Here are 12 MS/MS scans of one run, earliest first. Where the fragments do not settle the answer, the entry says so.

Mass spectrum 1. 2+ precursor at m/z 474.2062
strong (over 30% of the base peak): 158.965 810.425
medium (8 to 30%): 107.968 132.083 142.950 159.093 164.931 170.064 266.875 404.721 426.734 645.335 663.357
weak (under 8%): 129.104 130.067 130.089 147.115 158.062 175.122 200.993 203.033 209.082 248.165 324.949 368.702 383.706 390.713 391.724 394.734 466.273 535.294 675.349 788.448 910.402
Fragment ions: nothing assigned
Call: unknown

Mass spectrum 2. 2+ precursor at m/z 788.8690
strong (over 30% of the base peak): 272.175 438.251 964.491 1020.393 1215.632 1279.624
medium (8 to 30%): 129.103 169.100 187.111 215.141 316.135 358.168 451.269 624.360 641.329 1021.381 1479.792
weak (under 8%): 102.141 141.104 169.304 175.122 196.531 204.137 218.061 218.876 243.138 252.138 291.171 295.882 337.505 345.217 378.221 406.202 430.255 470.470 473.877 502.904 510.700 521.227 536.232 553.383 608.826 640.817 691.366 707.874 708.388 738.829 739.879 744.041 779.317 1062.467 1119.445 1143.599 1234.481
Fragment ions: nothing assigned
Call: no peptide assigned

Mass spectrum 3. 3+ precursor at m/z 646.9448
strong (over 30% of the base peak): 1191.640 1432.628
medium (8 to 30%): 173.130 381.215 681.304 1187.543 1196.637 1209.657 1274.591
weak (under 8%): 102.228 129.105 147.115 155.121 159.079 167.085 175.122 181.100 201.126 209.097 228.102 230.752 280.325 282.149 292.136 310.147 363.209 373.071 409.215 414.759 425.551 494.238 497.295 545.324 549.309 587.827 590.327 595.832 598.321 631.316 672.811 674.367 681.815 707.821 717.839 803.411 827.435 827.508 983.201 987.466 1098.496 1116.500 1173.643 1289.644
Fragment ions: nothing assigned
Call: unidentified

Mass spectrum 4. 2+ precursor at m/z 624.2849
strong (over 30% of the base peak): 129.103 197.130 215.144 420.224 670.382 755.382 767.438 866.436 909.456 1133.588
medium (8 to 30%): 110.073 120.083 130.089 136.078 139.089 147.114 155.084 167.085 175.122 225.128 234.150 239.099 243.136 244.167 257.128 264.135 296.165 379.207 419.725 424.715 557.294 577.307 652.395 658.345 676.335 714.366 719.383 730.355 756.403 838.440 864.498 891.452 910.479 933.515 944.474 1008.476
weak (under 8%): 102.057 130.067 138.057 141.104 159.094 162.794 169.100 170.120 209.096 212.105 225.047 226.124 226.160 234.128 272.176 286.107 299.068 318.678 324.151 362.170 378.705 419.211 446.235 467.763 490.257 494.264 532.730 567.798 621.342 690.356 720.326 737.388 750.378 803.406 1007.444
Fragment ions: y(1) 147.114, y(2) 244.167, y(6) 670.382, y(7) 767.438, y(8) 864.498, y(1)-H2O 129.103, y(1)-NH3 130.089, y(9)-H3PO4 933.515, b(3)-H3PO4 286.107, b(7)-H3PO4 690.356, immonium E 102.057
Call: SES(+79.97)PPPLSEPK
Probability correct: 0.65
Runners-up: S(+79.97)ESPPPLSEPK (0.20)
These differ only in where the modification sits.

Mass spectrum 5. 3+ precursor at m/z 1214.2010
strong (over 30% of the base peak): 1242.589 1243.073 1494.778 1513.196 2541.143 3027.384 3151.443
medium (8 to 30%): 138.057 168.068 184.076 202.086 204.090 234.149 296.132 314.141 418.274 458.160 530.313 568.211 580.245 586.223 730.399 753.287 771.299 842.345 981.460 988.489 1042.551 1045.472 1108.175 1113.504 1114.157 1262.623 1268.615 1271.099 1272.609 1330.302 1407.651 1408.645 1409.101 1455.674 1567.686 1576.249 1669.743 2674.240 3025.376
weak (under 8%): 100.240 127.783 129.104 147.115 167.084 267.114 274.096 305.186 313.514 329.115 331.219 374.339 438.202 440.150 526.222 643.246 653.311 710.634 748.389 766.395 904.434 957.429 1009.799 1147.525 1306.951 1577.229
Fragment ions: y(3) 331.219, y(5) 530.313, y(7) 730.399, y(9) 988.489, y(19)++ 1045.472, y(23)++ 1242.589, y(24) 2541.143, y(24)++ 1271.099, y(29) 3025.376, y(29)++ 1513.196, y(32)++ 1669.743, y(32)+++ 1113.504, b(2) 202.086, y(28)-H2O++ 1455.674, b(2)-H2O 184.076
Call: NSTPSEPDSGQGPPAEEEEGEEEAAKEEAEAQGVR
Probability correct: 0.60
Runners-up: anything else (0.40)

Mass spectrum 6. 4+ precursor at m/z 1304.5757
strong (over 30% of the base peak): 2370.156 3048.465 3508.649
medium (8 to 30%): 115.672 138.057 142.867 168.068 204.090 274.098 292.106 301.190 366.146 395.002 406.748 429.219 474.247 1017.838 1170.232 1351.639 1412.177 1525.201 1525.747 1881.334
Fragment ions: nothing assigned
Call: unknown

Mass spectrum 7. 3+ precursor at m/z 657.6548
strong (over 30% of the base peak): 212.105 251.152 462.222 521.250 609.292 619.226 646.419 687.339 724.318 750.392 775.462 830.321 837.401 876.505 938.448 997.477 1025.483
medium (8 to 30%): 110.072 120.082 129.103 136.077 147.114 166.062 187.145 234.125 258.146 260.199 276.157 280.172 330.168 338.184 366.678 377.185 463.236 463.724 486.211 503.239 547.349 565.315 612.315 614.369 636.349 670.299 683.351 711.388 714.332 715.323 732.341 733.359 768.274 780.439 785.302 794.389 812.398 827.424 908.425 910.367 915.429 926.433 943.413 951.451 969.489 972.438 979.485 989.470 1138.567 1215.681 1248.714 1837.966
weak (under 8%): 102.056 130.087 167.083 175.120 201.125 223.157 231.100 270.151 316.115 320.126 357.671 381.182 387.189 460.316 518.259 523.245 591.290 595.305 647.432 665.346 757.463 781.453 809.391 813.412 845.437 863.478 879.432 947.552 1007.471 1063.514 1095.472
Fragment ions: y(1) 147.114, y(2) 260.199, y(4) 460.316, y(5) 547.349, y(6) 646.419, y(7) 775.462, y(8) 876.505, y(9) 947.552, b(8) 910.367, y(1)-H2O 129.103, y(1)-NH3 130.087, b(6)-H3PO4 612.315, b(7)-H3PO4 683.351, b(8)-H3PO4 812.398, b(9)-H3PO4 926.433, b(9)-H3PO4++ 463.724, b(10)-H3PO4 997.477, immonium E 102.056
Call: S(+79.97)SLRGEAENATEVSTVLK
Probability correct: 0.75
Runners-up: SS(+79.97)LRGEAENATEVSTVLK (0.25)
These differ only in where the modification sits.

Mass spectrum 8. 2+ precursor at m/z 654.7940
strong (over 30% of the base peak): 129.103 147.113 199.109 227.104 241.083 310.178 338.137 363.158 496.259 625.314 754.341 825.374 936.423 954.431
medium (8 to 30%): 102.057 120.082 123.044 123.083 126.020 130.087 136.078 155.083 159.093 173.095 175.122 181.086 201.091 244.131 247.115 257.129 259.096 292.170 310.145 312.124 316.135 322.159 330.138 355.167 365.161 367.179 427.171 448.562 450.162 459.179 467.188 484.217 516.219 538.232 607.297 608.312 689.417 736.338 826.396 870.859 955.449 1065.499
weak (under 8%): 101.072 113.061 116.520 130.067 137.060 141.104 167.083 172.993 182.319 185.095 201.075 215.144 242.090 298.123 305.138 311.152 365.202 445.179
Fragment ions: nothing assigned
Call: not identified

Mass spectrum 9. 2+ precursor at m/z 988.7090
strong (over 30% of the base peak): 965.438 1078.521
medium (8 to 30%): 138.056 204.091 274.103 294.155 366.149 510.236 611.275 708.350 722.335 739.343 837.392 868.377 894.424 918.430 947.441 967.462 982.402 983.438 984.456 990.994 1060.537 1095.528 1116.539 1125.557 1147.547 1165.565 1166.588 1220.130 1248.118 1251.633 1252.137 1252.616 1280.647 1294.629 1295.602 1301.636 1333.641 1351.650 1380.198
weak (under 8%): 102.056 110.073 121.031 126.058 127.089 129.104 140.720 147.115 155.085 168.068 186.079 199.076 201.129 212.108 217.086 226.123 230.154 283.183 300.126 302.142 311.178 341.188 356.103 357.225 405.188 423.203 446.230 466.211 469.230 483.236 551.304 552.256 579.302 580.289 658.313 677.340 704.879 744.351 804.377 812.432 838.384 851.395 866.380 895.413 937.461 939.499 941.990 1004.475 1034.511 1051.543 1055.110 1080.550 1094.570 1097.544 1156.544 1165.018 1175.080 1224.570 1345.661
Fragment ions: nothing assigned
Call: no confident match

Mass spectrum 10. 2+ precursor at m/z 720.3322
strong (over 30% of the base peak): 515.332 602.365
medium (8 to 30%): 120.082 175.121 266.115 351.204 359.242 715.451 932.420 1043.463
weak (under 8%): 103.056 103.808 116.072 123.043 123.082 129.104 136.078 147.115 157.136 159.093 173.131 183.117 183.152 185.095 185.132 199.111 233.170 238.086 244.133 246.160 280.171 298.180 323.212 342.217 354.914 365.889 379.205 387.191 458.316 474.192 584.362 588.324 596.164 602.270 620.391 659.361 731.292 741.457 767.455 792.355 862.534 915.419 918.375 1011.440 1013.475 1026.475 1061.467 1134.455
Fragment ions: y(1) 147.115, y(7) 932.420, y(8) 1061.467, b(3) 266.115, y(8)-H2O 1043.463, immonium Y 136.078
Call: (-17.03)-QGPLENVY(+79.97)ESIK
Probability correct: 0.25
Runners-up: (-17.03)-QGPLENVYES(+79.97)IK (0.20); anything else (0.55)
These differ only in where the modification sits.

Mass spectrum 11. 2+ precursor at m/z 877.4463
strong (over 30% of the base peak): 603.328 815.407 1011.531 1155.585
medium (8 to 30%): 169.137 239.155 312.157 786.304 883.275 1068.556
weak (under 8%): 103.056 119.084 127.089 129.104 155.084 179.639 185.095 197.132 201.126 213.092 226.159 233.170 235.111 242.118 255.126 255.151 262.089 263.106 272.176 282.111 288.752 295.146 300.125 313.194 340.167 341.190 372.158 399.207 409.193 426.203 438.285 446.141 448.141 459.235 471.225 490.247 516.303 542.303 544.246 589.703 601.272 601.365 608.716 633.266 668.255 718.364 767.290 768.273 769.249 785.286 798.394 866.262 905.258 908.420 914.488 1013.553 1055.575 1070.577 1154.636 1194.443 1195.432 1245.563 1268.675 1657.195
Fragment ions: nothing assigned
Call: none found

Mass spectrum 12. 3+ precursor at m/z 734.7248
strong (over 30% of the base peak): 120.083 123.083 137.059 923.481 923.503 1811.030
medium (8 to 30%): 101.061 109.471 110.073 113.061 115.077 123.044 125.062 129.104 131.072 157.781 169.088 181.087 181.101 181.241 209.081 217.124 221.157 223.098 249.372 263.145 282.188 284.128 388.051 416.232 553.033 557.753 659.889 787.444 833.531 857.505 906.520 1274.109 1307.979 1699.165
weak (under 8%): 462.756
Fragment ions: nothing assigned
Call: unidentified

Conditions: Taxon: Mus musculus. Recorded for this sample: strain: D10.G4.1 T cell line; material: CD4+ T cells; time: 10 min; medium: RPMI 1640 with 10% fetal bovine serum and IL-2; extract: Fe-NTA phosphopeptide enrichment of tryptic digest. Cleaved with trypsin. The spectra were recorded on Q Exactive HF.